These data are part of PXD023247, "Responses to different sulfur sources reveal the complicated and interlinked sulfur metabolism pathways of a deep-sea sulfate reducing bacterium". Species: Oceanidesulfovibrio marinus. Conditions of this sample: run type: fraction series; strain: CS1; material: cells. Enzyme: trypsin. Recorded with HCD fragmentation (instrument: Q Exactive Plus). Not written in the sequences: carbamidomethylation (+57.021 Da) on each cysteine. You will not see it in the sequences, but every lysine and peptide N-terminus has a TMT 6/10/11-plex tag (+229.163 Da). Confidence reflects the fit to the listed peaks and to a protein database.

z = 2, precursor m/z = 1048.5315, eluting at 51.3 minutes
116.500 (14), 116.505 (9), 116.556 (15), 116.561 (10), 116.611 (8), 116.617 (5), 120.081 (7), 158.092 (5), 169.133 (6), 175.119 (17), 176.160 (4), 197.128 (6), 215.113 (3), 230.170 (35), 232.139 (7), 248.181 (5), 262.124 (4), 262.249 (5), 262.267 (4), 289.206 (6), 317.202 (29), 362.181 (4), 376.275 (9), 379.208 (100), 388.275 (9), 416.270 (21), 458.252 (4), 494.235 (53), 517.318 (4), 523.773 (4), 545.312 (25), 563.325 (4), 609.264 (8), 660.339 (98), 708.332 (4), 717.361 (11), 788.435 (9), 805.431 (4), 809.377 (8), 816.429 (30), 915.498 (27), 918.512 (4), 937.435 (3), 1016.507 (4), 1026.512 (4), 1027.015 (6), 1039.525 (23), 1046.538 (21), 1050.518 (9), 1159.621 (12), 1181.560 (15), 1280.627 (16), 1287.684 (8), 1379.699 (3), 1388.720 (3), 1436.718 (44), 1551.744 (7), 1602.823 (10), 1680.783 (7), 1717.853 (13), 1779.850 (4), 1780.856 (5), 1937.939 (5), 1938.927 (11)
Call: SVEDGVVMLQTVDDFGR
Estimated probability: 99%
Precursor error: +1.2 ppm
Backbone bonds with an ion: 16 of 16
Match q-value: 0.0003
Protein: Uncharacterized protein (DQK91_21755, A0A6P1ZDK0)
Position in protein: 135-151
Species: Oceanidesulfovibrio marinus
Residues whose order the peaks leave open: none
Fragment assignments:
175.119 y1
232.139 y2
379.208 y3
494.235 y4
609.264 y5
708.332 y6
809.377 y7
937.435 y8
1050.518 y9
1181.560 y10
1280.627 y11
1379.699 y12
1436.718 y13
1551.744 y14
1680.783 y15
1779.850 y16
317.202 b1
416.270 b2
545.312 b3
660.339 b4
717.361 b5
816.429 b6
915.498 b7
1046.538 b8
1159.621 b9
1287.684 b10
1388.720 b11
1602.823 b13
1717.853 b14
158.092 y1-17
215.113 y2-17
362.181 y3-17
289.206 a1
388.275 a2
517.318 a3
788.435 a6
1039.525 prec-18(2+)
120.081 F immonium
230.170 tag ion
1780.856 y16+i